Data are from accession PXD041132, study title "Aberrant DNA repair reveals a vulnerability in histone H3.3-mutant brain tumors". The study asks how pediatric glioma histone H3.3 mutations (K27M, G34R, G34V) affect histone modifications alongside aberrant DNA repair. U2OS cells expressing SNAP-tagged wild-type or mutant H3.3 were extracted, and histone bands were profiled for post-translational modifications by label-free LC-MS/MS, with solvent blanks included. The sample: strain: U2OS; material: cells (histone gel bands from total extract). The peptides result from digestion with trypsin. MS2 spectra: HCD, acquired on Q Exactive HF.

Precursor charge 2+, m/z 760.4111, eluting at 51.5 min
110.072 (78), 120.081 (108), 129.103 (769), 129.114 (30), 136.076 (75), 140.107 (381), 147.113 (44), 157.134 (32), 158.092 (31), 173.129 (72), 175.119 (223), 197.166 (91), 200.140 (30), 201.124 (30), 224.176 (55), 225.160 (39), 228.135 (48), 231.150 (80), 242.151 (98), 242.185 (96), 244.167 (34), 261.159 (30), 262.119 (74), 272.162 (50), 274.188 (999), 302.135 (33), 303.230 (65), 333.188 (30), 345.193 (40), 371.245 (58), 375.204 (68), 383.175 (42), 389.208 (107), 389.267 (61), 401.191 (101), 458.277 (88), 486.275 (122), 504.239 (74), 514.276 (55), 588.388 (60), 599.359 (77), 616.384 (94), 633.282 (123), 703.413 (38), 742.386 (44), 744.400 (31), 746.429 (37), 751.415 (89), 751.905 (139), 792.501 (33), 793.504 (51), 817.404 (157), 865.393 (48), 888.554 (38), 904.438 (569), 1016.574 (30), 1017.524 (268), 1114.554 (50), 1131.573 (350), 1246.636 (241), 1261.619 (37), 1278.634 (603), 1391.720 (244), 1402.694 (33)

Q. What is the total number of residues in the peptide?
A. 12 amino acid residues.

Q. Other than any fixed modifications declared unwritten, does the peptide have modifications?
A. Affirmative: propionylation on K7.

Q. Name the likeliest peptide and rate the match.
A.
#1 KLFNLSK[+56.0262]EDDVR	fairly high

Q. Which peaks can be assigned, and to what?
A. 175.119 is y1 | 274.188 is y2 | 389.208 is y3 | 504.239 is y4 | 633.282 is y5 | 817.404 is y6 | 904.438 is y7 | 1017.524 is y8 | 1131.573 is y9 | 1278.634 is y10 | 1391.720 is y11 | 242.185 is b2 | 616.384 is b5 | 703.413 is b6 | 1016.574 is b8 | 1246.636 is b10 | 158.092 is y1-NH3 | 1114.554 is y9-NH3 | 1261.619 is y10-NH3 | 224.176 is b2-H2O | 225.160 is b2-NH3 | 371.245 is b3-H2O | 486.275 is b4-NH3 | 599.359 is b5-NH3 | 588.388 is a5 | 751.415 is parent-H2O++ | 751.905 is parent-NH3++ | 173.129 is LS-CO internal | 200.140 is NL-CO internal | 201.124 is LS internal | 228.135 is NL internal | 244.167 is SK[+56.0262]-CO internal | 261.159 is LF internal | 262.119 is FN internal | 272.162 is SK[+56.0262] internal | 375.204 is LFN internal | 120.081 is imm(F) | 129.114 is imm(R)

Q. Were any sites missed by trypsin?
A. 1, on the C-terminal side of K1.